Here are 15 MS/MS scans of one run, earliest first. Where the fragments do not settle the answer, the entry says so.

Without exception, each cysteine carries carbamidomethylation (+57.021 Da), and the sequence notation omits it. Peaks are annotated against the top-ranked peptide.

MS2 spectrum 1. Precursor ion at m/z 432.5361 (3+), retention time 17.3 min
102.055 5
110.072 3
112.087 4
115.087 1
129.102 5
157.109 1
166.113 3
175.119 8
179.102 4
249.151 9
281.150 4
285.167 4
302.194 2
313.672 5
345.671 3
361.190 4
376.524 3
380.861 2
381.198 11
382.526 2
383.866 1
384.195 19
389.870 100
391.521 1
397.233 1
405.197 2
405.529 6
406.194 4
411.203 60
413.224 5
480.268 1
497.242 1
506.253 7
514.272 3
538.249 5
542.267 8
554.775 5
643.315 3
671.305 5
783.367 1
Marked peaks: 175.119 y1; 166.113 y2++; 285.167 b2; 413.224 b3; 542.267 b4; 671.305 b5; 157.109 y1-H2O; 514.272 a4; 643.315 a5; 411.203 p-CH4SO+++; 102.055 immonium E; 112.087 immonium R-NH3
Interpretation: RQQEEM(+15.99)M(+15.99)RR
Confidence: fairly high
Other possibilities: none
Precursor mass error: -0.4 ppm
Bond coverage: 6 of 8

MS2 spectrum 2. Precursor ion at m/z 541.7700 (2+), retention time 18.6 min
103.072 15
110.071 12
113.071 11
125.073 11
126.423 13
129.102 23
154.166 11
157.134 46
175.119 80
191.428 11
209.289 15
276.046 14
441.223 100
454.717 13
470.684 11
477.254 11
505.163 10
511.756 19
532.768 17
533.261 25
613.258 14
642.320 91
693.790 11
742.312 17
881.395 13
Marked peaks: 175.119 y1; 441.223 y3; 742.312 y6; 642.320 b6; 454.717 b8++; 881.395 y7-NH3; 157.134 a2; 532.768 p-H2O++; 533.261 p-NH3++; 110.071 immonium H
Interpretation: ALREGDHER
Confidence: high
Other possibilities: none
Precursor mass error: -0.9 ppm
Bond coverage: 3 of 8

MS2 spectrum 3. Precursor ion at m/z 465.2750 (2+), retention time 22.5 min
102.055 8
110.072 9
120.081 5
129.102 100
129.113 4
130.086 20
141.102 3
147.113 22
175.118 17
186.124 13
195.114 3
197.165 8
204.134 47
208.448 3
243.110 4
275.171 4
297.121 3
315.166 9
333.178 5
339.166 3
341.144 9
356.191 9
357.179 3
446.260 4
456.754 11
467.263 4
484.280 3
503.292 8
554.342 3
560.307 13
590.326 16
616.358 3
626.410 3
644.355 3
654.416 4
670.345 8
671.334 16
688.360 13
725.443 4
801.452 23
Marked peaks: 147.113 y1; 204.134 y2; 333.178 y3; 446.260 y4; 560.307 y5; 688.360 y6; 801.452 y7; 484.280 b4; 129.102 y1-H2O; 130.086 y1-NH3; 186.124 y2-H2O; 315.166 y3-H2O; 670.345 y6-H2O; 671.334 y6-NH3; 467.263 b4-NH3; 456.754 p-NH3++; 243.110 int. QN; 339.166 int. NLE-H2O; 356.191 int. LQN; 357.179 int. NLE; 102.055 immonium E
Interpretation: KLQNLEGK
Confidence: high
Other possibilities: none
Precursor mass error: +1.4 ppm
Bond coverage: 7 of 7

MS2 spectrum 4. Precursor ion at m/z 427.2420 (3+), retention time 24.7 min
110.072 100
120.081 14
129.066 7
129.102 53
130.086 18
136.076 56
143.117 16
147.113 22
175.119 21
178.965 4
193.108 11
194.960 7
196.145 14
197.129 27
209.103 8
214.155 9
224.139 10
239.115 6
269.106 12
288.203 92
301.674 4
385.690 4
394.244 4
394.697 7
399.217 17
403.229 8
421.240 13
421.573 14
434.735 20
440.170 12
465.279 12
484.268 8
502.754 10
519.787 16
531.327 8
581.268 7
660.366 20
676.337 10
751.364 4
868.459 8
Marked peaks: 175.119 y1; 288.203 y2; 403.229 y3; 531.327 y4; 660.366 y5; 399.217 y6++; 868.459 y7; 434.735 y7++; 484.268 y8++; 519.787 y9++; 224.139 b2-H2O; 394.244 b4-H2O; 465.279 b5-H2O; 301.674 b6-H2O++; 214.155 a2; 421.240 p-H2O+++; 209.103 int. AH; 110.072 immonium H; 421.573 p-H2O+++ M+1
Interpretation: QLAVAHEKDIR
Confidence: high
Other possibilities: none
Precursor mass error: -0.2 ppm
Bond coverage: 9 of 10

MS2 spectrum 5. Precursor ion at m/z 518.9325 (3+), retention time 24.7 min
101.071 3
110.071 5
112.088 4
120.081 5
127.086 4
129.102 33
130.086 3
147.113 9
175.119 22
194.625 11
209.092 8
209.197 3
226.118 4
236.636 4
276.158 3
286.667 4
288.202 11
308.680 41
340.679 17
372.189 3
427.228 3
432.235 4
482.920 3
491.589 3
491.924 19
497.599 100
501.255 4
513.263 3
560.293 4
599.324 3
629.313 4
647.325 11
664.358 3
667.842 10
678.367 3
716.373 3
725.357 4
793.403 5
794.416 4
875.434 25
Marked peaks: 175.119 y1; 340.679 y5++; 432.235 b3; 560.293 b4; 647.325 b5; 875.434 b7; 308.680 y5-CH4SO++; 629.313 b5-H2O; 497.599 p-CH4SO+++; 101.071 immonium Q; 112.088 immonium R-NH3; 120.081 immonium F
Interpretation: RQFQSLDTTM(+15.99)RR
Confidence: fairly high
Other possibilities: none
Precursor mass error: +1.5 ppm
Bond coverage: 5 of 11

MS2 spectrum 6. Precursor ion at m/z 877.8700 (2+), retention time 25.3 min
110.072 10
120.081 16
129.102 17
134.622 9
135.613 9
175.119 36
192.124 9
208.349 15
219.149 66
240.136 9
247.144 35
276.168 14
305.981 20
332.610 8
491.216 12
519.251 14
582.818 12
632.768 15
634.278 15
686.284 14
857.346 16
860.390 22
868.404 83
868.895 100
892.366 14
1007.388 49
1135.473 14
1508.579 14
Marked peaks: 175.119 y1; 276.168 y2; 519.251 y4; 634.278 y5; 892.366 y7; 1007.388 y8; 1135.473 y9; 632.768 y10++; 1508.579 y12; 247.144 b2; 491.216 b4; 219.149 a2; 120.081 immonium F
Interpretation: FVEDEKDEEDNETR
Confidence: high
Other possibilities: none
Precursor mass error: -1.4 ppm
Bond coverage: 9 of 13

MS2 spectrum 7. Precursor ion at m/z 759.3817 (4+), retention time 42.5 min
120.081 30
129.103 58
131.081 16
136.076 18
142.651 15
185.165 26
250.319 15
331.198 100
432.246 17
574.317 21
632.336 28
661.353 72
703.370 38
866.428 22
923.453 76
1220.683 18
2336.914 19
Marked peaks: 331.198 y3; 432.246 y4; 574.317 y6; 661.353 y7; 129.103 y1-H2O; 185.165 a2
Interpretation: VLQQKLEAIEDDSVKETDSSSASAATPSK
Confidence: low
Other possibilities: none

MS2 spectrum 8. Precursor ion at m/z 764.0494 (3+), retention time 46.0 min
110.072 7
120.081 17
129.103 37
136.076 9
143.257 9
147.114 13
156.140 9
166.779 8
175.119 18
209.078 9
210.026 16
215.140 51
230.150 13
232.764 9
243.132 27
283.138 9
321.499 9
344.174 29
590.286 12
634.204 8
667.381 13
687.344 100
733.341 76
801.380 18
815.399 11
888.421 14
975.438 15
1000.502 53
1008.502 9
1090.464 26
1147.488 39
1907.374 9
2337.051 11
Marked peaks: 175.119 y1; 590.286 y5; 687.344 y6; 344.174 y6++; 801.380 y7; 888.421 y8; 975.438 y9; 1090.464 y10; 1147.488 y11; 243.132 b2; 667.381 b6-H2O; 215.140 a2; 230.150 int. TK; 283.138 int. PGQ; 120.081 immonium F
Interpretation: ELVTKNPFTLGDSSNPGQTER
Confidence: fairly high
Other possibilities: none
Precursor mass error: +1.2 ppm
Bond coverage: 9 of 20

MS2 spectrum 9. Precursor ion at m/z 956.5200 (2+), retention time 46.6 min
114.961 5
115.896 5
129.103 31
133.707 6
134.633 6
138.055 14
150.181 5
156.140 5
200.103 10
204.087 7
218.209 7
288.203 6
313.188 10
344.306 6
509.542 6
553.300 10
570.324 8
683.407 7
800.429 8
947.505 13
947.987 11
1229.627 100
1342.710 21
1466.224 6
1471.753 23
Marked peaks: 1229.627 y11; 1342.710 y12; 1471.753 y13; 800.429 y14++; 200.103 b2; 313.188 b3; 570.324 b5; 683.407 b6; 553.300 b5-NH3; 947.505 p-H2O++
Interpretation: QAIKELPQFATGENLPR
Confidence: fairly high
Other possibilities: none
Precursor mass error: +2.1 ppm
Bond coverage: 5 of 16

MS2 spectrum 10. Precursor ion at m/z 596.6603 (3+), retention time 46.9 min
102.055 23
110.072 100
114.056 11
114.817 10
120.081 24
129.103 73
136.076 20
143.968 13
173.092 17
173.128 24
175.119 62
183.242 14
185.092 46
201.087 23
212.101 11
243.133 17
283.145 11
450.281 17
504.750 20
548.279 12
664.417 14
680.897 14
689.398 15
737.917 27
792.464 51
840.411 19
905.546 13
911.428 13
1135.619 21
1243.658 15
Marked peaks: 175.119 y1; 450.281 y3; 664.417 y5; 792.464 y6; 905.546 y7; 689.398 y11++; 737.917 y12++; 114.056 b1; 185.092 b2; 102.055 immonium E; 120.081 immonium F
Interpretation: (+42.01)-AAEPNKTEIQTLFKR
Confidence: high
Other possibilities: none
Precursor mass error: +0.7 ppm
Bond coverage: 9 of 14

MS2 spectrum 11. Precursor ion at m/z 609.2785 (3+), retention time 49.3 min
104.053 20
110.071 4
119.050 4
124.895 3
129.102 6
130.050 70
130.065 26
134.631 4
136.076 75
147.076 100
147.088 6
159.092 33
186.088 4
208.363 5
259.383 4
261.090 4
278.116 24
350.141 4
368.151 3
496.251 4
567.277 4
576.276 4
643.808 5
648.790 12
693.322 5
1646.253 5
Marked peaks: 147.076 y1; 278.116 y2; 368.151 b3; 496.251 b4; 576.276 b10++; 693.322 b12++; 130.050 y1-NH3; 261.090 y2-NH3; 350.141 b3-H2O; 567.277 b10-H2O++; 104.053 immonium M; 110.071 immonium H; 136.076 immonium Y; 159.092 immonium W
Interpretation: ETHKPLGDWSYAYMQ
Confidence: fairly high
Other possibilities: none
Precursor mass error: -0.2 ppm
Bond coverage: 6 of 14

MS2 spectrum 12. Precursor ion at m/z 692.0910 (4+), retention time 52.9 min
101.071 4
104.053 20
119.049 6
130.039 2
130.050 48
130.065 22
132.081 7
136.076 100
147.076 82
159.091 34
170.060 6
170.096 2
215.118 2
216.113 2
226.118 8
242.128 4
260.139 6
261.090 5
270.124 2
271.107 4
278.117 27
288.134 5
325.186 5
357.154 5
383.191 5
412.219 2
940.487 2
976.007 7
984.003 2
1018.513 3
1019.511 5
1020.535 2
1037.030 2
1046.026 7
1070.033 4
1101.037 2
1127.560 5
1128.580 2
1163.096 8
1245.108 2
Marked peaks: 147.076 y1; 278.117 y2; 288.134 b2; 1046.026 b18++; 1127.560 b19++; 1163.096 b20++; 130.050 y1-NH3; 261.090 y2-NH3; 270.124 b2-H2O; 357.154 b3-H2O; 1037.030 b18-H2O++; 260.139 a2; 226.118 int. PQ; 325.186 int. PQV; 383.191 int. PLGD; 412.219 int. SPQV; 101.071 immonium Q; 104.053 immonium M; 136.076 immonium Y; 159.091 immonium W
Interpretation: WTSPQVIKETHKPLGDWSYAYMQ
Confidence: fairly high
Other possibilities: none
Precursor mass error: +1.1 ppm
Bond coverage: 6 of 22

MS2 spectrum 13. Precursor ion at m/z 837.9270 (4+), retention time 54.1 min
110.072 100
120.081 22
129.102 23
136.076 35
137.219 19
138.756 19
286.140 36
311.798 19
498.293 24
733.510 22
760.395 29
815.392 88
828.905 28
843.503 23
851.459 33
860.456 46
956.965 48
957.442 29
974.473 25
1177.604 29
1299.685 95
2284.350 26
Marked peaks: 760.395 y6; 974.473 y8; 815.392 y14++; 956.965 y17++; 1299.685 b11; 860.456 b15++; 851.459 b15-H2O++; 110.072 immonium H; 120.081 immonium F
Interpretation: FENLREIGNLLHPSVPISNDEDVDNKVER
Confidence: low
Other possibilities: none

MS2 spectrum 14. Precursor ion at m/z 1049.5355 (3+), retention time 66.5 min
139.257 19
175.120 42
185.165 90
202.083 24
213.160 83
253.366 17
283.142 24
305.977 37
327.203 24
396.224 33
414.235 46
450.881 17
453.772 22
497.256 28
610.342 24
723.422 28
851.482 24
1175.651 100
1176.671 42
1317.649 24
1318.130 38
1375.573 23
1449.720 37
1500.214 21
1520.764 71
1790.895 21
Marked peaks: 175.120 y1; 497.256 y4; 610.342 y5; 723.422 y6; 851.482 y7; 1175.651 y10; 1449.720 y12; 1520.764 y13; 1317.649 y25++; 213.160 b2; 327.203 b3; 414.235 b4; 396.224 b4-H2O; 185.165 a2; 202.083 int. NS
Interpretation: LVNSVAGCADDALAGLVACNPNLQLLQGHR
Confidence: fairly high
Other possibilities: none
Precursor mass error: +2.7 ppm
Bond coverage: 12 of 29

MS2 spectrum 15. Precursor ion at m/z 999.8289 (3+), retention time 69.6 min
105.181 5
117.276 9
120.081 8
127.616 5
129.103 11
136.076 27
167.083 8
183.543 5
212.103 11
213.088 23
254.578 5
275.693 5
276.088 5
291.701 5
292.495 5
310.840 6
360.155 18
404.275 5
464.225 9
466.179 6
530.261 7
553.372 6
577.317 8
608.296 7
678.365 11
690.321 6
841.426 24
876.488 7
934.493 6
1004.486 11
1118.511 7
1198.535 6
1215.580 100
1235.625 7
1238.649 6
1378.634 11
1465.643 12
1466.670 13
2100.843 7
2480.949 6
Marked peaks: 464.225 y4; 577.317 y5; 678.365 y6; 841.426 y7; 1004.486 y8; 1118.511 y9; 1215.580 y10; 608.296 y10++; 1378.634 y11; 876.488 b8; 1235.625 b11; 1198.535 y10-NH3; 129.103 a2; 212.103 int. PN; 213.088 int. PD; 360.155 int. PDF; 120.081 immonium F; 136.076 immonium Y
Interpretation: GVKVDYLTPDFPSLSYPNYYTLMTGR
Confidence: fairly high
Other possibilities: none
Precursor mass error: +0.6 ppm
Bond coverage: 10 of 25

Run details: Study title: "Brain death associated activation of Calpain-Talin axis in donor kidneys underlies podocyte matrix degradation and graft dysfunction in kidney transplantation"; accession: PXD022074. Organism of origin: Homo sapiens. Conditions of this sample: run type: fraction series; material: kidney cortex biopsy, pooled; fraction: gel slice 12. Digested with trypsin. MS instrument: Q Exactive HF.